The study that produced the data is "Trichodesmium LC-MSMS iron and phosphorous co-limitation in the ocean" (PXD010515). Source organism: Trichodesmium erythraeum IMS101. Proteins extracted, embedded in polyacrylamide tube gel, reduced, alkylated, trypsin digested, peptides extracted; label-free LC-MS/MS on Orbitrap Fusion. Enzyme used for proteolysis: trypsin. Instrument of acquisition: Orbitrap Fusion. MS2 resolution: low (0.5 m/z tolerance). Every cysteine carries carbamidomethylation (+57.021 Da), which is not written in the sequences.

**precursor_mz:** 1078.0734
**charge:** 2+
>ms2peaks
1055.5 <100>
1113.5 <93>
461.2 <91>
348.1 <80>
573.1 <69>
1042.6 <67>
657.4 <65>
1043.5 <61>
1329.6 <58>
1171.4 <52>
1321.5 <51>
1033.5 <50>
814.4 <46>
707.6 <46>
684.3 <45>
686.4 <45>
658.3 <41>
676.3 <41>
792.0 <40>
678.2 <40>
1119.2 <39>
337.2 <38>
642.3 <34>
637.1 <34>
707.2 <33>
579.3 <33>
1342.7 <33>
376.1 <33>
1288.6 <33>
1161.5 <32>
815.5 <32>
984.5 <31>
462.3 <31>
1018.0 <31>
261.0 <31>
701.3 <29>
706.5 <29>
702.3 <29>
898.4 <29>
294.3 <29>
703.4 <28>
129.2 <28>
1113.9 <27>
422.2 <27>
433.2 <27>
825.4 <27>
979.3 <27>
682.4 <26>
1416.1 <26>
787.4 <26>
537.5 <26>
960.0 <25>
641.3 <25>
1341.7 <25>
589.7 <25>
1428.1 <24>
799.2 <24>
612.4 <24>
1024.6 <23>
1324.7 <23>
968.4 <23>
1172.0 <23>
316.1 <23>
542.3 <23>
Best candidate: KPEFQAIAVEPSNSPVLSGGK - 90%
PTMs: none | Chemical formula: C96H155N25O31 | Matched intensity: 35% | Bond coverage: 9 of 20 | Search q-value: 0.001 | Protein's organism: Trichodesmium erythraeum | Residues whose order the peaks leave open: K1-A6, A8-V9, P11-N13, P15-V16, G19-K21
Interpreted peaks:
- y3, 261.0
- y4, 348.1
- y5, 461.2
- y7, 657.4
- y11, 1042.6
- y12, 1171.4
- y14, 1341.7
- b6, 701.3
- b7, 814.4
- b9, 984.5
- b10, 1113.5
- b13²⁺, 706.5
- y6-H2O, 542.3
- y11-H2O, 1024.6
- y14-NH3, 1324.7
- b3-H2O, 337.2
- b5-H2O, 612.4
- b6-NH3, 684.3
- y5 M+1, 462.3